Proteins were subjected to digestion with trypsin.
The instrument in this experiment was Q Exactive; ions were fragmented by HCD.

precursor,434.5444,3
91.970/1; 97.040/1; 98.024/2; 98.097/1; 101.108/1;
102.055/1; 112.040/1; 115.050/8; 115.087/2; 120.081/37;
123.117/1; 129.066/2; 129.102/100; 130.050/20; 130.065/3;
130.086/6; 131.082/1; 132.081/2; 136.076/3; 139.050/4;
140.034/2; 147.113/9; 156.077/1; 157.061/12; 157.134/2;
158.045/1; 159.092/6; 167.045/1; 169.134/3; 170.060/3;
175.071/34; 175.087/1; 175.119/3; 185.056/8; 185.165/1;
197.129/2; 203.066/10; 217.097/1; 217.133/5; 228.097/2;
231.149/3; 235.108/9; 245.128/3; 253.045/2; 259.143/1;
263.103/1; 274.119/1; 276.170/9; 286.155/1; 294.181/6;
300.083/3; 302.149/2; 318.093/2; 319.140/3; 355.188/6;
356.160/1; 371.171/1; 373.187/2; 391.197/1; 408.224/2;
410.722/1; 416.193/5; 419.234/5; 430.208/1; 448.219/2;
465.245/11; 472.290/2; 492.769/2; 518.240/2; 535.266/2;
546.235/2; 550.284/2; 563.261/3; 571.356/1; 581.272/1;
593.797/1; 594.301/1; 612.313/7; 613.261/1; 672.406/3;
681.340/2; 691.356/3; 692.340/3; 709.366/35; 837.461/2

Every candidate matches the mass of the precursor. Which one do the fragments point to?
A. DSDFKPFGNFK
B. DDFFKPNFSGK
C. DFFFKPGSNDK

It's A: DSDFKPFGNFK.

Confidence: 99%
Peak annotations: 101.108 is imm. K | 120.081 is imm. F | 129.102 is y1-H2O | 130.086 is y1-NH3 | 147.113 is y1 | 175.071 is a2 | 185.056 is b2-H2O | 203.066 is b2 | 217.133 is internal-PF-CO | 235.108 is internal-DF-CO | 245.128 is internal-PF | 263.103 is internal-DF | 276.170 is y2-H2O | 294.181 is y2 | 300.083 is b3-H2O | 302.149 is internal-PFG | 318.093 is b3 | 319.140 is internal-FGN | 355.188 is y6++ | 391.197 is y3-NH3 | 408.224 is y3 | 410.722 is y7-NH3++ | 416.193 is internal-PFGN | 419.234 is y7++ | 448.219 is y4-NH3 | 465.245 is y4 | 492.769 is y8++ | 550.284 is y9++ | 563.261 is internal-PFGNF | 593.797 is y10++ | 594.301 is y10++ 13C | 612.313 is y5 | 692.340 is y6-NH3 | 709.366 is y6 | 837.461 is y7